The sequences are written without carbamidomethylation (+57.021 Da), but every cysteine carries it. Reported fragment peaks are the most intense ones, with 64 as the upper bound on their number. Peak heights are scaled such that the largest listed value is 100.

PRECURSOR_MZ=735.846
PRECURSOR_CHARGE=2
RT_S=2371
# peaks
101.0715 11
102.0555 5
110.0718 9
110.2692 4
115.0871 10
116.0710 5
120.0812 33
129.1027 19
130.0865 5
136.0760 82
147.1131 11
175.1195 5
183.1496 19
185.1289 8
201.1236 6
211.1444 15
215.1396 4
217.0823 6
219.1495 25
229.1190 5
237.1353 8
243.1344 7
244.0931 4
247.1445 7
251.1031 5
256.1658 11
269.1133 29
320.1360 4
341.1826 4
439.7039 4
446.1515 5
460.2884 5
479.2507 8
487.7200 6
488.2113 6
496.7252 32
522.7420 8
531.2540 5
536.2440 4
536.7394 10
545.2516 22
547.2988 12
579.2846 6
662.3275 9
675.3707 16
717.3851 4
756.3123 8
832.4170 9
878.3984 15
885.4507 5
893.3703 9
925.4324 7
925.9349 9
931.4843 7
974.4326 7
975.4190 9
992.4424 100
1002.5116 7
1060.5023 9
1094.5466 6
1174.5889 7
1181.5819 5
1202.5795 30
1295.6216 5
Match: VHGPGVDTDNPLYS (99%)
Elemental formula: C64H95N17O23
Monoisotopic mass: 1469.6787 Da
Matched intensity: 59%
Bond coverage: 7 of 13
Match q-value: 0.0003
Protein match: Filamin-A-like (LOC116305872, A0A6P8IWE9)
Position in protein: 1231-1244
Precursor neutral mass: 1469.677 Da
Specificity: one end was not made by the enzyme
Residues the ladder does not order: V1-H2, G3-V6, T8-D9, Y13-S14
Interpreted peaks: 269.1133 is y(2); 479.2507 is y(4); 237.1353 is b(2); 547.2988 is b(6); 662.3275 is b(7); 878.3984 is b(9); 439.7039 is b(9)²⁺; 992.4424 is b(10); 496.7252 is b(10)²⁺; 545.2516 is b(11)²⁺; 1202.5795 is b(12); 251.1031 is y(2)-H2O; 974.4326 is b(10)-H2O; 975.4190 is b(10)-NH3; 487.7200 is b(10)-H2O²⁺; 488.2113 is b(10)-NH3²⁺; 536.2440 is b(11)-H2O²⁺; 536.7394 is b(11)-NH3²⁺; 1174.5889 is a(12); 183.1496 is internal PL-CO; 211.1444 is internal PL; 217.0823 is internal DT; 446.1515 is internal DTDN; 110.0718 is imm. H; 136.0760 is imm. Y

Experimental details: Sample origin: Actinia fragacea. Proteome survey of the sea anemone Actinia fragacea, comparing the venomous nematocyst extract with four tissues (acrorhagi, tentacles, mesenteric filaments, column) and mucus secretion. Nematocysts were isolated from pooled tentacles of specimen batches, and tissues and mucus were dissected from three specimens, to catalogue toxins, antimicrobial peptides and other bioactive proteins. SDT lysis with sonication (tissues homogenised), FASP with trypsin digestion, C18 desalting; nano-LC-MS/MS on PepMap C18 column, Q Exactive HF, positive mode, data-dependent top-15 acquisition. Recorded for this sample: extract: SDT buffer protein extract, trypsin digest. enzyme=trypsin. Mass spectrometer Q Exactive HF, fragmentation HCD.